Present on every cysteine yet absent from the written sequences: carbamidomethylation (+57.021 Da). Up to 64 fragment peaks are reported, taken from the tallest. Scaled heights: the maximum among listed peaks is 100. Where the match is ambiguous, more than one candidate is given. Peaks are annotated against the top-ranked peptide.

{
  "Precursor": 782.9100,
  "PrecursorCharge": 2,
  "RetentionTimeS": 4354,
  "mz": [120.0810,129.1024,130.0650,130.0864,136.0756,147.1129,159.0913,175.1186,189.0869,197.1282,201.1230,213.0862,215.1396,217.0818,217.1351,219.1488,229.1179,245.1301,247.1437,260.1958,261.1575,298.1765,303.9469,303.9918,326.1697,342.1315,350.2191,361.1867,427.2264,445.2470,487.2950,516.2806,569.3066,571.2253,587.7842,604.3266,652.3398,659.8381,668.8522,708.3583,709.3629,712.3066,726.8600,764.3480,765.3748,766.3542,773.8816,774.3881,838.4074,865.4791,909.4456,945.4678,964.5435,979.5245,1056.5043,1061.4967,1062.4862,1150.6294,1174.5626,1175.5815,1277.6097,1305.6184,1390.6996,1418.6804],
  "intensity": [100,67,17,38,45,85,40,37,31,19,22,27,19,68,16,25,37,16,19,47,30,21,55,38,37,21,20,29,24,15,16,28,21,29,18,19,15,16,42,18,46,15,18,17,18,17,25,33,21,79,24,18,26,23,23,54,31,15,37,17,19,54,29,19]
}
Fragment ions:
  147.1129 y1
  260.1958 y2
  865.4791 y7
  964.5435 y8
  1150.6294 y9
  604.3266 y10^2
  668.8522 y11^2
  229.1179 b2
  1061.4967 b9
  1174.5626 b10
  1305.6184 b11
  1418.6804 b12
  129.1024 y1-H2O
  130.0864 y1-NH3
  487.2950 y4-NH3
  659.8381 y11-H2O^2
  201.1230 a2
  1277.6097 a11
  1390.6996 a12
  774.3881 precursor-NH3^2
  159.0913 immonium W
Candidate peptides:
#1 LDEGWVPLEIMIK with a sodium ion in place of a proton (+21.982 Da) (unlocalised) (90%)
Protein match: Lupus La protein (SSB, P05455) | Protein positions: 42-54 | Measured neutral mass: 1563.805 Da

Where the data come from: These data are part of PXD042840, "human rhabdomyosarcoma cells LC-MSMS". Sample source (organism): Homo sapiens. Recorded for this sample: run type: blank. Proteolytic enzyme: trypsin. Acquisition details: instrument Q Exactive HF, fragmentation HCD.